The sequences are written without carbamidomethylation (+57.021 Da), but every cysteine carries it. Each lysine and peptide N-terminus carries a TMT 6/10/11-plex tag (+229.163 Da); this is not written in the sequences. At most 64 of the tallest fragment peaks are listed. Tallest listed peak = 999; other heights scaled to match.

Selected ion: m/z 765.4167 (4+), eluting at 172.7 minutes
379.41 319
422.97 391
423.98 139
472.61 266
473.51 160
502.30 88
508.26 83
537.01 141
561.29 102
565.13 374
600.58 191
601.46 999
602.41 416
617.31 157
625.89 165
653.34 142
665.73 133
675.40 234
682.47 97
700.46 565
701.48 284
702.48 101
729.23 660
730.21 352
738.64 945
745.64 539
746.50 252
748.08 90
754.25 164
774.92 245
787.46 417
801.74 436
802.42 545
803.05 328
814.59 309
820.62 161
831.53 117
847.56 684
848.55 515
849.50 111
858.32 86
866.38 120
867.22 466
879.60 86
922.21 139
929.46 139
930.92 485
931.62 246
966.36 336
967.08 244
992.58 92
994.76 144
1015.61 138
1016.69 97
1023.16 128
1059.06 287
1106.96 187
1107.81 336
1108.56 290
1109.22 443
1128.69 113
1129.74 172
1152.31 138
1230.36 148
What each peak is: y4 or b4 601.46, b6 847.56, b12^2+ 729.23, b5 700.46, y12^2+ 802.42, y11^2+ 745.64, y14^2+ 930.92, y19^3+ 787.46, y6^2+ 422.97, y15^2+ 966.36, y5^2+ 379.41, b5 isotope 701.48, y18^2+ 1106.96, y8^2+ 537.01, b15^2+ 929.46, b8 1015.61, y13^2+ 866.38, b9 1128.69, b5-H2O or y16^3+ 682.47, b8 isotope 1016.69, a3 502.30
Putative peptide: TAQAVFPAIAQEICQEEVSRPAGK - 99%
Bonds covered: 12 of 23; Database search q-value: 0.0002; Species: Homo sapiens; Stretches of unproven order: T1-V5, P7-A8, C14-Q15, E17-V18, R20-K24

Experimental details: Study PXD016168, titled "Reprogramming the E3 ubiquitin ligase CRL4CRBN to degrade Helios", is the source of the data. Species of origin: Homo sapiens. Sample conditions: run type: fraction series; strain: Jurkat; material: cells; health: T-cell acute lymphoblastic leukemia cell line; time: 4 hours; tmt channels: vehicle (DMSO) x3, ALV1 1 µM, ALV2 1 µM; fraction: 15. Proteins were proteolysed with trypsin. Note that the data were acquired on Orbitrap Fusion Lumos with CID fragmentation. Fragment masses are of low resolution, good to about 0.5 m/z.